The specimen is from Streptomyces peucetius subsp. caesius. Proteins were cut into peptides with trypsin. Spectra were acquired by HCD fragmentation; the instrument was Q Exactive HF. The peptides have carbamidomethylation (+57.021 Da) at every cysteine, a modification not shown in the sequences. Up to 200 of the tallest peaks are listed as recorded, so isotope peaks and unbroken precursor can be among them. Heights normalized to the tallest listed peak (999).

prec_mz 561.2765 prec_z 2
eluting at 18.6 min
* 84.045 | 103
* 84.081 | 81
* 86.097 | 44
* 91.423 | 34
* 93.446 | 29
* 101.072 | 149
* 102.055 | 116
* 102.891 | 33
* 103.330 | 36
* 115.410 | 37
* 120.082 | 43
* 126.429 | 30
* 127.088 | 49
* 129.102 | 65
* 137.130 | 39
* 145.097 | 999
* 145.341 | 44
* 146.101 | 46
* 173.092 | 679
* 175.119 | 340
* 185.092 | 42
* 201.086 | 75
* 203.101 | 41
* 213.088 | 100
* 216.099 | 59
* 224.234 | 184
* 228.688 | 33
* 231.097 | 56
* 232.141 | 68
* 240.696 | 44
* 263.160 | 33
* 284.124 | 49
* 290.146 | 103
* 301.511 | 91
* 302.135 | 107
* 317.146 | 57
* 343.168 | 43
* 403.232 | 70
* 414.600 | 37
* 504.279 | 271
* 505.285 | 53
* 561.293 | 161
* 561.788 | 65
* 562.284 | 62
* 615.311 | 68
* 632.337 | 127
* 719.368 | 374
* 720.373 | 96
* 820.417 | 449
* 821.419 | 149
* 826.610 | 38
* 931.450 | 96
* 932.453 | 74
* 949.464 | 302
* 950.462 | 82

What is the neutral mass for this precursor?
The neutral mass is 1120.538 Da, from (m/z − 1.00728) × 2.

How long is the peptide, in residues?
Residues: 10.

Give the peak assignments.
y1	175.119
y2	290.146
y3	403.232
y4	504.279
y5	632.337
y6	719.368
y7	820.417
y8	949.464
b2	173.092
b3	302.135
y5-NH3	615.311
y8-H2O	931.450
b3-H2O	284.124
a2	145.097
int AE	201.086
int ET-CO	203.101
int ET-H2O	213.088
int SQ	216.099
int ET	231.097
int TSQ	317.146
E-H2O immonium	84.045
L/I immonium	86.097
Q immonium	101.072
E immonium	102.055
a2 13C	146.101
y4 13C	505.285
y6 13C	720.373
y7 13C	821.419
y8-H2O 13C	932.453
y8 13C	950.462

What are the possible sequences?
- TAETSQTLDR (confidence 99%)

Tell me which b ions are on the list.
b2 and b3.

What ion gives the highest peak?
At m/z 145.097 the ion is a2, which denotes the first 2 residues (TA), charge 1+, minus CO.

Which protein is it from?
Helix-turn-helix domain-containing protein (OGH68_13330, A0ABY6I9C6), residues 2 to 11.

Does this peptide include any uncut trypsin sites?
None.